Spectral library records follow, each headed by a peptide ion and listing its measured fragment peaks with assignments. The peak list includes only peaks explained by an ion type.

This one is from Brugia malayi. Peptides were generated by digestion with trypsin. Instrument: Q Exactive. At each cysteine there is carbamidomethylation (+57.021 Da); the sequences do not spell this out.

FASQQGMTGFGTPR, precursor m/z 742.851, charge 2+
101.07	325	imm(Q)
112.09	64	imm(R-NH3)
120.08	999	imm(F)
131.08	319	internal-AS-CO
159.08	489	internal-AS
175.12	139	y1
186.09	90	internal-QG
191.12	356	a2
198.09	84	internal-SQ-H2O
216.10	266	internal-SQ
219.11	383	b2
255.14	274	y2-NH3
272.17	285	y2
288.13	71	b3-H2O
306.14	77	b3
344.16	74	internal-SQQ
373.22	66	y3
430.24	201	y4
434.20	55	b4
577.31	67	y5
581.27	94	y11-H2O++
633.80	114	y12++
634.33	338	y6
733.84	144	p-H2O++
735.38	368	y7
866.41	127	y8
923.44	712	y9
1034.47	124	y10-NH3
1051.50	352	y10
1162.53	82	y11-NH3
1179.55	89	y11
1266.58	162	y12
Posterior probability: 99%